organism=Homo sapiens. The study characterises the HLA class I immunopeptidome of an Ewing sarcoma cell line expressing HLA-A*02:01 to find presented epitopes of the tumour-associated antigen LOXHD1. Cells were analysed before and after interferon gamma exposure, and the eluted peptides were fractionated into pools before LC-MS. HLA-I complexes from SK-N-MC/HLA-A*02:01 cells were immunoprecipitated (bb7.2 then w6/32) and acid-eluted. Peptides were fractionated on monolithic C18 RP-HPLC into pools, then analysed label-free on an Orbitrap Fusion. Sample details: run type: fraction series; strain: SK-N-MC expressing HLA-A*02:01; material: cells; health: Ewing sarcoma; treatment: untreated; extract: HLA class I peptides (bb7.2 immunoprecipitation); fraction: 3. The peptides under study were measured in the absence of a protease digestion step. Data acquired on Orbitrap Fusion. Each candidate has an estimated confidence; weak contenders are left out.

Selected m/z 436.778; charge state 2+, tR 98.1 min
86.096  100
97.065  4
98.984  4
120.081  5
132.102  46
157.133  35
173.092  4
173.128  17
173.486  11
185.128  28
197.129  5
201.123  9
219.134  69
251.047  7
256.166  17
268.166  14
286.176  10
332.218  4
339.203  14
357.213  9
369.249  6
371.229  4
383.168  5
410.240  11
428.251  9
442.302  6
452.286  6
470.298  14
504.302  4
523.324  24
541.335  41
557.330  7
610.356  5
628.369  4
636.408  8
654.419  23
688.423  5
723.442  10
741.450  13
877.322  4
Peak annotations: 86.10 = L/I immonium; 132.10 = y1; 157.13 = a2; 173.09 = int(TA); 185.13 = b2; 201.12 = y2-18; 219.13 = y2; 256.17 = b3; 268.17 = int(ALT-18); 286.18 = int(ALT); 332.22 = y3; 357.21 = int(ALTA); 369.25 = b4; 442.30 = a5; 452.29 = b5-18; 470.30 = b5; 504.30 = y5; 523.32 = b6-18; 541.34 = b6; 636.41 = b7-18; 654.42 = b7; 688.42 = y7; 723.44 = b8-18; 741.45 = b8
Likeliest peptide: ALALTAISL (confidence 0.98)
Mods: none | Monoisotopic mass: 871.5379 Da | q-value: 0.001 | Protein: Serine/arginine repetitive matrix protein 2 (SRRM2, Q9UQ35) | Protein positions: 2182-2190 | Observed mass: 871.541 Da | Residues the ladder does not order: A1-L2